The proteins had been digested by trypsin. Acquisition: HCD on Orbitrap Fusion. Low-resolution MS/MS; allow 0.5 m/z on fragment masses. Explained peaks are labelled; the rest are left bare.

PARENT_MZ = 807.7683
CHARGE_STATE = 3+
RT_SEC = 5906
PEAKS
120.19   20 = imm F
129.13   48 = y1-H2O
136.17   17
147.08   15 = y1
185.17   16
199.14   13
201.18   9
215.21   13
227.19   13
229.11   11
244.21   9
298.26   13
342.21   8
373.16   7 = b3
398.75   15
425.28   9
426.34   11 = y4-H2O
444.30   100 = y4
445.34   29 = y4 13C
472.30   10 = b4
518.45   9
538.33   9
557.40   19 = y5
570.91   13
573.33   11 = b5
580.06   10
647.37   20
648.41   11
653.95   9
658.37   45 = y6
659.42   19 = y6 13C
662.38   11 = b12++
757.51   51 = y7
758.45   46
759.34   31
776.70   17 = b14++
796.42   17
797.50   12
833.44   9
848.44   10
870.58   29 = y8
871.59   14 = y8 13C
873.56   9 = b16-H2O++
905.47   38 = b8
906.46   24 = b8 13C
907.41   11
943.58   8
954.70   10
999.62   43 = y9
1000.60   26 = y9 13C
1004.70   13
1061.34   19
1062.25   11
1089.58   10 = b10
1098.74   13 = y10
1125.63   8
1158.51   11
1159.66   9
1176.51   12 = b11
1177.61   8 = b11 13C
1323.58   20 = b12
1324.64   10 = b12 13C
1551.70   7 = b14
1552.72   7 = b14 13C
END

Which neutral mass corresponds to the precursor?
Result 2420.283 Da; calc: (m/z − 1.00728) × 3.

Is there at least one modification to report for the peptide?
No modifications to list.

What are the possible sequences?
KEDVTGQFPSSFVEIVTIPSLK (high)

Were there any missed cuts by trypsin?
The missed-cleavage count is 1, with no cut after K1.

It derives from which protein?
Dynamin-binding protein (DNMBP, Q6XZF7), residues 44 to 65.

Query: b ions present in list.
b3, b4, b5, b8, b10, b11, b12 and b14.